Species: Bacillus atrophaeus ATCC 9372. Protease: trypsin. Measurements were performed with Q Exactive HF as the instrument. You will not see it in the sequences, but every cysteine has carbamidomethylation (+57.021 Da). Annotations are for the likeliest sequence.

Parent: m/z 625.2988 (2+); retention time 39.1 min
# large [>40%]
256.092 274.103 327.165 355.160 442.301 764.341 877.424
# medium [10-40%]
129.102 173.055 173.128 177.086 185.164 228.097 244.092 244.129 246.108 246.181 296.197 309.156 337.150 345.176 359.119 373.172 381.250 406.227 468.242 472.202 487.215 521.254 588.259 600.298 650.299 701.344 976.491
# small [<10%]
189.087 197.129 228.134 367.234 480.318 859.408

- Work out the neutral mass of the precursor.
  Evaluating 2 × (m/z − 1.00728) gives 1248.583 Da.

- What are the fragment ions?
  177.086,y_2 +SA
406.227,y_4 +KT
521.254,y_5 +D
650.299,y_6 +E
764.341,y_7 +N
877.424,y_8 +I
976.491,y_9 +V
173.055,b_2 +DG
274.103,b_3 +T
373.172,b_4 +V
600.298,b_6 +IN
859.408,y_8-H2O
256.092,b_3-H2O
355.160,b_4-H2O
468.242,b_5-H2O
246.108,a_3
345.176,a_4
189.087,internal TS
228.134,internal IN
244.092,internal NE
244.129,internal DK
359.119,internal NED
472.202,internal INED
487.215,internal NEDK

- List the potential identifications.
  DGTVINEDKTSA
Estimated probability: 0.99